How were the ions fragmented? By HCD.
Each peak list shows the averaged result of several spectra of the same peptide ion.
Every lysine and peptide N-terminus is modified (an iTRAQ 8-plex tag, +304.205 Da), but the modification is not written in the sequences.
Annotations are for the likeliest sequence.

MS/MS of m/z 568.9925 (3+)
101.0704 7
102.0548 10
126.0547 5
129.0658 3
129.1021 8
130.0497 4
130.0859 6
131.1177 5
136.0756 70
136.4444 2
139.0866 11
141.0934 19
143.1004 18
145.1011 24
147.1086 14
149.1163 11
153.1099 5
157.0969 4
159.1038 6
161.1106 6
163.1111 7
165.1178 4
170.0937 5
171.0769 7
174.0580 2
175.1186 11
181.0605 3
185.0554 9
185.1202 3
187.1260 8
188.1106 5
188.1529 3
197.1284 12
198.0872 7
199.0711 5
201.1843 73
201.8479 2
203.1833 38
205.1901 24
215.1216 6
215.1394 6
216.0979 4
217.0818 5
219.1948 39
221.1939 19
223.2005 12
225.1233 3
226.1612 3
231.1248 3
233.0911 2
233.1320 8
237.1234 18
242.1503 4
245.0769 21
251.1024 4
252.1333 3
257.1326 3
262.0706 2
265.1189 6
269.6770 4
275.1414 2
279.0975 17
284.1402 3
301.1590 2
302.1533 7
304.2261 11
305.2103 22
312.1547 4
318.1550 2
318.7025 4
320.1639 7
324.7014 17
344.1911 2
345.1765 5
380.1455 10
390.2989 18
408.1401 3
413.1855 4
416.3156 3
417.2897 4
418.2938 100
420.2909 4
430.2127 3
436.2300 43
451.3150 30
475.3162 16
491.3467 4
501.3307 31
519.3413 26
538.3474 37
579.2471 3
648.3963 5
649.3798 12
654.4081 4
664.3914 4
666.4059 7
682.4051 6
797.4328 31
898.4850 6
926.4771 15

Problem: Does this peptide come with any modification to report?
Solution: None.

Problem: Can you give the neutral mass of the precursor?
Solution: The value is 1703.956 Da, the product of (m/z − 1.00728) and 3.

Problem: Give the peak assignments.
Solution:
451.32  y1 +K
226.16  y1^2
538.35  y2 +S
269.68  y2^2
666.41  y3 +Q
418.29  b1 +L
519.34  b2 +T
682.41  b3 +Y
797.43  b4 +D
926.48  b5 +E
648.40  y3-18
649.38  y3-17
324.70  y3-18^2
501.33  b2-18
664.39  b3-18
390.30  a1
491.35  a2
654.41  a3
898.49  a5
380.15  int(TYD)
408.14  int(YDE)
101.07  imm Q
102.05  imm E
136.08  imm Y
305.21  whole tag

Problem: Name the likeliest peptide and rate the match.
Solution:
1. LTYDEIQSK: high, 99%